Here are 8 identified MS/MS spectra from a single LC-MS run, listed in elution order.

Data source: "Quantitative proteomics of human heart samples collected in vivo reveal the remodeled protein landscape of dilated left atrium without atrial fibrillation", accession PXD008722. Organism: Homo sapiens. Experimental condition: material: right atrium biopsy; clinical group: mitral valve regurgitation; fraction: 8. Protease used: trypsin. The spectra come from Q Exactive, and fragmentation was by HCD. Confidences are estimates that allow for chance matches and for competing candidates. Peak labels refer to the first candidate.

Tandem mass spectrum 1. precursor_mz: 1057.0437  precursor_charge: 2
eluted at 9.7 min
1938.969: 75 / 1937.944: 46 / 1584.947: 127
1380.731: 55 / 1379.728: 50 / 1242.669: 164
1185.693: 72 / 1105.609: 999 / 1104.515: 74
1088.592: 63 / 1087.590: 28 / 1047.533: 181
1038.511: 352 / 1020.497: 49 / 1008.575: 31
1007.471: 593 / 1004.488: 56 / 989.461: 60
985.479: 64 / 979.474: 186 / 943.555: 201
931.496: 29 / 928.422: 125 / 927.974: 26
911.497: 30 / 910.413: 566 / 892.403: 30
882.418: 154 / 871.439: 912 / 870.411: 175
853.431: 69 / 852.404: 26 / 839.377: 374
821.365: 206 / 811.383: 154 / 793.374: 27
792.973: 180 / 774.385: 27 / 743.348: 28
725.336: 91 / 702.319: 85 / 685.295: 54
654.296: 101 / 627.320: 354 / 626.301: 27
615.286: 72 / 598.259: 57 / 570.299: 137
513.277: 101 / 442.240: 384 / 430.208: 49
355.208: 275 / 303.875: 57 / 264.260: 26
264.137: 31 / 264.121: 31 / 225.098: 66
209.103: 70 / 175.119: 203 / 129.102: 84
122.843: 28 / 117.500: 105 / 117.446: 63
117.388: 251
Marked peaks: 175.119 [y1 +R], 911.497 [y8], 1105.609 [y10 +PP], 1242.669 [y11 +H], 1379.728 [y12 +H], 927.974 [y16²⁺], 870.411 [b8], 1007.471 [b9 +H], 1104.515 [b10 +P], 1937.944 [b18], 1087.590 [y10-H2O], 1088.592 [y10-NH3], 852.404 [b8-H2O], 989.461 [b9-H2O], 979.474 [a9], 1047.533 [precursor-H2O²⁺], 1380.731 [y12 iso1]
Assignment: GSIKEMSHHPPGHTVVKDR with an M+1 precursor
Conf.: 90%
Alternative assignments: nothing close
Taxon: Homo sapiens

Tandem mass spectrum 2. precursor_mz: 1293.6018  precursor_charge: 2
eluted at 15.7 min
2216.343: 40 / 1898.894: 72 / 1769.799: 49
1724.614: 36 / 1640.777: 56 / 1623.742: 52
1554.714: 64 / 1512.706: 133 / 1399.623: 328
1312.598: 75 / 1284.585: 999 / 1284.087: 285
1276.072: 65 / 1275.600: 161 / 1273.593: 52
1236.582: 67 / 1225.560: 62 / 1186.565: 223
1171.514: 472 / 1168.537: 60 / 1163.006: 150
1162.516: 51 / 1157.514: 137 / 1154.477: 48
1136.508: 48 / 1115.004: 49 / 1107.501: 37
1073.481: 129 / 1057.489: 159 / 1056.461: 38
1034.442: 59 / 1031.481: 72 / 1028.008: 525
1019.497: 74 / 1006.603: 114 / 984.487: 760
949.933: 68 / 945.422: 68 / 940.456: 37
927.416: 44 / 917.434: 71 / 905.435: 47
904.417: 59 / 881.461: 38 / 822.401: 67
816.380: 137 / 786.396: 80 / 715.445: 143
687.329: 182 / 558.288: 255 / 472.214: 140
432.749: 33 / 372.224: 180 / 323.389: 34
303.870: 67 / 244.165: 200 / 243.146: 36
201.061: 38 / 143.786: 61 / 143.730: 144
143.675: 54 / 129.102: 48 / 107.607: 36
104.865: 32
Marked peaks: 244.165 [y2 +PK], 372.224 [y4 +GA], 558.288 [y6 +GE], 687.329 [y7 +E], 786.396 [y8 +V], 917.434 [y9 +M], 1031.481 [y10 +N], 1168.537 [y11 +H], 1225.560 [y12 +G], 1312.598 [y13 +S], 1399.623 [y14 +S], 1512.706 [y15 +I], 1640.777 [y16 +Q], 1769.799 [y17 +E], 1057.489 [y20²⁺ +SEK], 1115.004 [y21²⁺ +D], 243.146 [b2 +NK], 472.214 [b4 +ND], 816.380 [b7 +SEK], 945.422 [b8 +E], 1073.481 [b9 +Q], 1186.565 [b10 +I], 1273.593 [b11 +S], 1554.714 [b14 +SGH], 949.933 [b17²⁺ +NMV], 1171.514 [b22²⁺], 129.102 [y1-H2O], 1623.742 [y16-NH3], 940.456 [y18-H2O²⁺], 927.416 [b8-H2O], 1056.461 [b9-NH3], 1034.442 [b19-NH3²⁺], 1162.516 [b22-H2O²⁺], 1163.006 [b22-NH3²⁺], 1284.087 [precursor-H2O²⁺], 1284.585 [precursor-NH3²⁺]
Assignment: NKNDSEKEQISSGHNMVEGEGAPK with an M+1 precursor
Conf.: 99%
Alternative assignments: nothing close
Taxon: Homo sapiens

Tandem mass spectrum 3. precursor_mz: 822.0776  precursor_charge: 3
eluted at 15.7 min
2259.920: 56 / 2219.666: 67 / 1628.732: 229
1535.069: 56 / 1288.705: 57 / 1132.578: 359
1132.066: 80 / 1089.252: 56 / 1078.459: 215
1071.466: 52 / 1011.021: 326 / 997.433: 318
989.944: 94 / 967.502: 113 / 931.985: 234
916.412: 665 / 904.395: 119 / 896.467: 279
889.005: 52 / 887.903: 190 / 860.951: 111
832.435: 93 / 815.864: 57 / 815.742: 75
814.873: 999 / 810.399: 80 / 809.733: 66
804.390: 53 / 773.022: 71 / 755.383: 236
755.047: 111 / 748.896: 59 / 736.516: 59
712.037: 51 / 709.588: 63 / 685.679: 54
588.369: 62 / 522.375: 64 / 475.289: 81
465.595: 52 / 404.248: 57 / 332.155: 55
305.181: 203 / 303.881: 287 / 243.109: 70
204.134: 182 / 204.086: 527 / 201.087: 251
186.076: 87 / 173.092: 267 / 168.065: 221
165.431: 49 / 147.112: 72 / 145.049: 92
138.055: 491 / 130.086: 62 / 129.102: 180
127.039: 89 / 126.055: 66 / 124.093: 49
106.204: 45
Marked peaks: 147.112 [y1 +K], 204.134 [y2 +G], 305.181 [y3 +T], 404.248 [y4 +V], 475.289 [y5 +A], 588.369 [y6 +I], 832.435 [y8 +ED], 1288.705 [y12], 748.896 [y14²⁺ +AH], 860.951 [y16²⁺ +HS], 896.467 [y17²⁺ +A], 931.985 [y18²⁺ +A], 967.502 [y19²⁺ +A], 1011.021 [y20²⁺ +S], 1132.066 [y23²⁺ +GGQ], 755.047 [y23³⁺], 201.087 [b2 +AE], 129.102 [y1-H2O], 130.086 [y1-NH3], 173.092 [a2], 815.742 [precursor-H2O³⁺], 243.109 [GGQ internal], 755.383 [y23³⁺ iso1]
Assignment: AEGGQSAAAHSAHTVKQEDIAVTGK with an M+1 precursor
Conf.: 95%
Alternative assignments: nothing close
Taxon: Homo sapiens

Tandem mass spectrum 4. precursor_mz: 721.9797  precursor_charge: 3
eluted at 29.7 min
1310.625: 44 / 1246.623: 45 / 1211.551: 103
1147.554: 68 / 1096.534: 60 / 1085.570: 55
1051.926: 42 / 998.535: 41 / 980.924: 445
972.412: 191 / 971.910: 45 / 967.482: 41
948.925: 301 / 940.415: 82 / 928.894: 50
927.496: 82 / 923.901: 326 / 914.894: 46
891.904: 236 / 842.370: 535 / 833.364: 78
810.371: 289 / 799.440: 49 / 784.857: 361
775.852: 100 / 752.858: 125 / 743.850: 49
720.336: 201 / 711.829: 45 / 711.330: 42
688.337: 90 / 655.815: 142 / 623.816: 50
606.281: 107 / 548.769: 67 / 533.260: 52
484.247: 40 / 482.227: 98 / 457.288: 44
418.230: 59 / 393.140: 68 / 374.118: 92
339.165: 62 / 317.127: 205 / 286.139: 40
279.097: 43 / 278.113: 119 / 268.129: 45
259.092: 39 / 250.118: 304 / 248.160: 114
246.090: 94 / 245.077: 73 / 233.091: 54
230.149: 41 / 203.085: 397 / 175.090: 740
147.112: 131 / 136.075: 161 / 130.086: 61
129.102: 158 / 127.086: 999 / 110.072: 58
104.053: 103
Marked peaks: 147.112 [y1 +K], 248.160 [y2 +T], 482.227 [y4 +SM(ox)], 967.482 [y8], 484.247 [y8²⁺], 1096.534 [y9 +E], 548.769 [y9²⁺], 1211.551 [y10 +D], 606.281 [y10²⁺], 1310.625 [y11 +V], 655.815 [y11²⁺], 720.336 [y12²⁺ +E], 784.857 [y13²⁺ +E], 842.370 [y14²⁺ +D], 923.901 [y15²⁺ +Y], 980.924 [y16²⁺ +N], 203.085 [b2 +AM], 317.127 [b3 +N], 129.102 [y1-H2O], 130.086 [y1-NH3], 230.149 [y2-H2O], 418.230 [y4-CH4SO], 1147.554 [y10-CH4SO], 1246.623 [y11-CH4SO], 623.816 [y11-CH4SO²⁺], 688.337 [y12-CH4SO²⁺], 711.330 [y12-H2O²⁺], 711.829 [y12-NH3²⁺], 752.858 [y13-CH4SO²⁺], 775.852 [y13-H2O²⁺], 810.371 [y14-CH4SO²⁺], 833.364 [y14-H2O²⁺], 891.904 [y15-CH4SO²⁺], 914.894 [y15-H2O²⁺], 948.925 [y16-CH4SO²⁺], 971.910 [y16-H2O²⁺], 972.412 [y16-NH3²⁺], 175.090 [a2], 245.077 [DE internal], 246.090 [MN internal], 250.118 [NY-CO internal], 259.092 [EE internal], 278.113 [NY internal], 279.097 [YD internal], 374.118 [DEE internal], 393.140 [NYD internal], 104.053 [immonium M], 136.075 [immonium Y]
Assignment: AMNYDEEVDETREVSM(ox)TK with an M+1 precursor
Conf.: 99%
Alternative assignments: nothing close
Taxon: Homo sapiens

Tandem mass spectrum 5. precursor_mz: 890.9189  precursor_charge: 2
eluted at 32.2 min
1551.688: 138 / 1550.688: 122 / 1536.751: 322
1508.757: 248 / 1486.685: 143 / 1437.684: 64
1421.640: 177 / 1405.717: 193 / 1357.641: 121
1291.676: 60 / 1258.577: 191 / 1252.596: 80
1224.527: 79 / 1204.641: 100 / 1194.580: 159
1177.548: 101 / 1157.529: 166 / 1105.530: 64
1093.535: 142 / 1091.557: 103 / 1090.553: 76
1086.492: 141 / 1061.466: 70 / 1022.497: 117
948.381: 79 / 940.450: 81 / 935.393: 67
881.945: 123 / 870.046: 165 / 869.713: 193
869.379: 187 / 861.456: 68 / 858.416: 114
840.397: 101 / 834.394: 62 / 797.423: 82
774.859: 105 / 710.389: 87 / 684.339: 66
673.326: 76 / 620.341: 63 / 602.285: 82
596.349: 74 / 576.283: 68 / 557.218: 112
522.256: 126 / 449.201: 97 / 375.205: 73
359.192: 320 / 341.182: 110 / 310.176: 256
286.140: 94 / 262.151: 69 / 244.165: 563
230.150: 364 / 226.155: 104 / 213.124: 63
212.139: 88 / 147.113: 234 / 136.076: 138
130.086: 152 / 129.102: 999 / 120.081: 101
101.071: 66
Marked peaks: 147.113 [y1 +K], 310.176 [y2 +Y], 684.339 [y5 +M(ox)NI], 797.423 [y6 +L], 1086.492 [y8 +C(cam)E], 1157.529 [y9 +A], 1258.577 [y10 +T], 1421.640 [y11 +Y], 1550.688 [y12 +E], 230.150 [b2 +TK], 359.192 [b3 +E], 522.256 [b4 +Y], 129.102 [y1-H2O], 130.086 [y1-NH3], 620.341 [y5-CH4SO], 1022.497 [y8-CH4SO], 1093.535 [y9-CH4SO], 1194.580 [y10-CH4SO], 1357.641 [y11-CH4SO], 1486.685 [y12-CH4SO], 212.139 [b2-H2O], 213.124 [b2-NH3], 341.182 [b3-H2O], 858.416 [precursor-CH4SO²⁺], 136.076 [immonium Y], 1551.688 [y12 iso1]
Assignment: TKEYTAC(cam)ELM(ox)NIYK with an M+1 precursor
Conf.: 99%
Alternative assignments: nothing close
Taxon: Homo sapiens

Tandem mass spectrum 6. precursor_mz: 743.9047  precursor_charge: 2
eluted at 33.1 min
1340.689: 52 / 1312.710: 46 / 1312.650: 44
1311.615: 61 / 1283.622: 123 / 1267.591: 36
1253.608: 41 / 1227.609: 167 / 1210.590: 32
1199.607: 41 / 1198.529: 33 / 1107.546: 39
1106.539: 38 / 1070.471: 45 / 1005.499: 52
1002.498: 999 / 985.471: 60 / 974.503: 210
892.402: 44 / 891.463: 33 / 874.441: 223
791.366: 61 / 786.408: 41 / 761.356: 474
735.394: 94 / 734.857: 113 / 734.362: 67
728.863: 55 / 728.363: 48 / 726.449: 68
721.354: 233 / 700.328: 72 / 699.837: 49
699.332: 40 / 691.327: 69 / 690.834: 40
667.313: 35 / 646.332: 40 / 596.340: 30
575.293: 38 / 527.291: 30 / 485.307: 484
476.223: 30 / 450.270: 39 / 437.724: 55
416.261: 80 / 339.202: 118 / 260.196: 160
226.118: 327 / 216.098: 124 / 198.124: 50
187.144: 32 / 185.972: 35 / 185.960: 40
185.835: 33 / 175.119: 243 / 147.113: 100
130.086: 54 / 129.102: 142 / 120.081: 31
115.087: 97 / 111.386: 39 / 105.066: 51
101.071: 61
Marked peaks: 147.113 [y1 +K], 260.196 [y2 +L], 485.307 [y4 +PQ], 726.449 [y6 +LQ], 476.223 [b3 +RW(kyn)E], 575.293 [b4 +V], 646.332 [b5 +A], 761.356 [b6 +D], 874.441 [b7 +L], 437.724 [b7²⁺], 1002.498 [b8 +Q], 1227.609 [b10 +PQ], 1340.689 [b11 +L], 129.102 [y1-H2O], 130.086 [y1-NH3], 596.340 [y5-NH3], 985.471 [b8-NH3], 1210.590 [b10-NH3], 974.503 [a8], 1199.607 [a10], 735.394 [precursor-NH3²⁺], 198.124 [QP-CO internal], 226.118 [QP internal], 339.202 [LQP internal], 101.071 [immonium Q]
Assignment: RW(kyn)EVADLQPQLK
Conf.: 85%
Alternative assignments: other [15%]
Taxon: Homo sapiens

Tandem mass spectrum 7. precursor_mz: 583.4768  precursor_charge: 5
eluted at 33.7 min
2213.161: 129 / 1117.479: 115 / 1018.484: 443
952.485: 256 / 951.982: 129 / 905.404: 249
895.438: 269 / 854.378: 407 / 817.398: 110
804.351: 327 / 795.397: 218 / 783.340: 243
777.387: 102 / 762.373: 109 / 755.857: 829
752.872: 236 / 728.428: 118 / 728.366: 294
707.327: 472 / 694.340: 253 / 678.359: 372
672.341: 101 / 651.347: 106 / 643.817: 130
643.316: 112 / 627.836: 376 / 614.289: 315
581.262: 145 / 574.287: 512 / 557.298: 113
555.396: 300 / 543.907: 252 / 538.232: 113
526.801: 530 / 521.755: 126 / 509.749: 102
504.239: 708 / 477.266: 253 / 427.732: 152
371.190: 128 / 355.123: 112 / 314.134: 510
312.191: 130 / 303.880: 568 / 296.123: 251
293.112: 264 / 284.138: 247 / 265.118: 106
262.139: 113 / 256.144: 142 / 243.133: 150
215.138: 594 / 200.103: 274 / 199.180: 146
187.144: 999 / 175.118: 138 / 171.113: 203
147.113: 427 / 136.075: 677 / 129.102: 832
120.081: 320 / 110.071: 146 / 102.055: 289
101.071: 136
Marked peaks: 147.113 [y1 +K], 262.139 [y2 +D], 762.373 [y6], 614.289 [y10²⁺], 707.327 [y11²⁺ +W], 755.857 [y12²⁺ +P], 504.239 [y12³⁺], 215.138 [b2 +TI], 905.404 [b8], 1018.484 [b9 +I], 509.749 [b9²⁺], 129.102 [y1-H2O], 187.144 [a2], 296.123 [PTD-H2O internal], 312.191 [IPT internal], 314.134 [PTD internal], 101.071 [immonium Q], 102.055 [immonium E], 110.071 [immonium H]
Assignment: TIDNM(ox)GKEIPTDAPWEAQHADKWDK with an M+1 precursor
Conf.: 90%
Alternative assignments: nothing close
Taxon: Homo sapiens

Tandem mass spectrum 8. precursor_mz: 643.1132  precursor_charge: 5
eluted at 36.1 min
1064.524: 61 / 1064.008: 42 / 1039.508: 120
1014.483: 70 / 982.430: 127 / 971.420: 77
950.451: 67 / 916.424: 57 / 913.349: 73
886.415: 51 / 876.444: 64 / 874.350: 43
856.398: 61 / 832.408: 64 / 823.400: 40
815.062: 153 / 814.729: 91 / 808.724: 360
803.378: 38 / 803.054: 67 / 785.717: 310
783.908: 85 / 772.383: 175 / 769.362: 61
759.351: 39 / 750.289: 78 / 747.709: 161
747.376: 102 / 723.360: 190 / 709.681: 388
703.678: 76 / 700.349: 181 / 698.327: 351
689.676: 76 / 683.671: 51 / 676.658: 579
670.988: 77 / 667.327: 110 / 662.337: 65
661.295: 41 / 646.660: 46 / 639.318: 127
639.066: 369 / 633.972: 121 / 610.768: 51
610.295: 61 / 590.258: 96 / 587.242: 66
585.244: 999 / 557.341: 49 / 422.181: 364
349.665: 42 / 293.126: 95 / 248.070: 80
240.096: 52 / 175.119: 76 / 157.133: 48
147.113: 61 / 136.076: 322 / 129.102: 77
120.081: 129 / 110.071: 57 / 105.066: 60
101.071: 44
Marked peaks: 175.119 [y1 +R], 422.181 [y3 +SC(cam)], 585.244 [y4 +Y], 293.126 [y4²⁺], 698.327 [y5 +I], 349.665 [y5²⁺], 769.362 [y6 +A], 856.398 [y7 +S], 971.420 [y8 +D], 1064.524 [y19²⁺], 982.430 [b9], 610.768 [b11²⁺ +TH], 661.295 [b12²⁺ +T], 610.295 [b17³⁺], 950.451 [b18²⁺ +A], 633.972 [b18³⁺], 1014.483 [b19²⁺ +Q], 676.658 [b19³⁺], 1064.008 [b20²⁺ +V], 709.681 [b20³⁺], 747.376 [b21³⁺ +L], 785.717 [b22³⁺ +D], 814.729 [b23³⁺ +S], 759.351 [b14-H2O²⁺], 248.070 [SC(cam) internal], 101.071 [immonium Q], 110.071 [immonium H], 136.076 [immonium Y], 747.709 [b21³⁺ iso1], 815.062 [b23³⁺ iso1]
Assignment: RHETASQGDTHTLTVHGAQVLDSAIYSC(cam)R with an M+1 precursor
Conf.: 99%
Alternative assignments: nothing close
Taxon: Homo sapiens